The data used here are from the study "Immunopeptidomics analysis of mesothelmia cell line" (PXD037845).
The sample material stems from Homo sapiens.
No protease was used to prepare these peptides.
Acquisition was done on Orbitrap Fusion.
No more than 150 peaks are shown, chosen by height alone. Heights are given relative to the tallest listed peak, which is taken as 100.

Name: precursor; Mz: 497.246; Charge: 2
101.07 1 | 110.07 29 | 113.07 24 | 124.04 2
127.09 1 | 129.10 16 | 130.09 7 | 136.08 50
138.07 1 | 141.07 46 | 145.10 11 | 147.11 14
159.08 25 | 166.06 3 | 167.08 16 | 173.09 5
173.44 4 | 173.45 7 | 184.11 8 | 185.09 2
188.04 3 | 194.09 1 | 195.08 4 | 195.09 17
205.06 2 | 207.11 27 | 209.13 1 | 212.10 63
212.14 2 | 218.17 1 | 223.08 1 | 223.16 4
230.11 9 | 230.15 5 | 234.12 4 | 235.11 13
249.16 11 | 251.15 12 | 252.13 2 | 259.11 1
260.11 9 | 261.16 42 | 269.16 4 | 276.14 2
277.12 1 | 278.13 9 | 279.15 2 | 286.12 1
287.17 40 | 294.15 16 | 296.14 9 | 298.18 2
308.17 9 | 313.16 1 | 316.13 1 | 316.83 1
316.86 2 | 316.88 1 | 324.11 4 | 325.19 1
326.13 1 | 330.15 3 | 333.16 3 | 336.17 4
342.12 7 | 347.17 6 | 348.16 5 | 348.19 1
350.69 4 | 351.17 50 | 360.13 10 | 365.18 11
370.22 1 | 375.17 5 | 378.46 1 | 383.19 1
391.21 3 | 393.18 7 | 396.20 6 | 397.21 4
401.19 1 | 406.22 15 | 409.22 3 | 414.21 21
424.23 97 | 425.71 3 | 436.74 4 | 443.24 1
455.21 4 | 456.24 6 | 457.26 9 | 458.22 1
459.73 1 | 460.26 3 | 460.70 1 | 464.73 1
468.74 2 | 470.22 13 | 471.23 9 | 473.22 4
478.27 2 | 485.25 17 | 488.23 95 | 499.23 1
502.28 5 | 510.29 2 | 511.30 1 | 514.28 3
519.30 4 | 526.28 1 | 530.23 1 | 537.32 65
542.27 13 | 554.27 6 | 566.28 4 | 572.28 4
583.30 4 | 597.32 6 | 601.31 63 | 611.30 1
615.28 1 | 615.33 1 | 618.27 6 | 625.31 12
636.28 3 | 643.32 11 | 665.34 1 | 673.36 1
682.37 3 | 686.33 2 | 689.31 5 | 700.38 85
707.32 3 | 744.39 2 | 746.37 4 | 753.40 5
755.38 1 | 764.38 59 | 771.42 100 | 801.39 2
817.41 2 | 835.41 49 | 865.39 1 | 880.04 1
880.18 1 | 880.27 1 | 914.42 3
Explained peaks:
- 147.11: y1
- 294.15: y2
- 351.17: y3
- 488.23: y4
- 601.31: y5
- 764.38: y6
- 835.41: y7
- 468.74: y8 2+
- 159.08: b2
- 230.11: b3
- 393.18: b4
- 643.32: b6
- 129.10: y1-H2O
- 130.09: y1-NH3
- 230.15: y2-CH4SO
- 276.14: y2-H2O
- 277.12: y2-NH3
- 287.17: y3-CH4SO
- 333.16: y3-H2O
- 424.23: y4-CH4SO
- 470.22: y4-H2O
- 537.32: y5-CH4SO
- 700.38: y6-CH4SO
- 771.42: y7-CH4SO
- 436.74: y8-CH4SO 2+
- 459.73: y8-H2O 2+
- 141.07: b2-H2O
- 212.10: b3-H2O
- 375.17: b4-H2O
- 625.31: b6-H2O
- 313.16: b6-H2O 2+
- 365.18: a4
- 308.17: int(IHG)
- 342.12: int(HGM(ox))
- 348.19: int(AYI)
- 414.21: int(YIH)
- 455.21: int(IHGM(ox))
- 471.23: int(YIHG)
- 485.25: int(AYIH)
- 110.07: H immonium
- 136.08: Y immonium
Proposed sequence: GTAYIHGM(ox)K
Confidence in the match: secure
Alternatives: -
Molecular formula: C43H68N12O13S | Calculated mass: 992.4750 Da | Intensity explained: 70% | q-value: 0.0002 | Source protein: Dolichol-phosphate mannosyltransferase subunit 1 (DPM1, O60762) | Position in protein: 99-107 | Species: Homo sapiens | Precursor neutral mass: 992.477 Da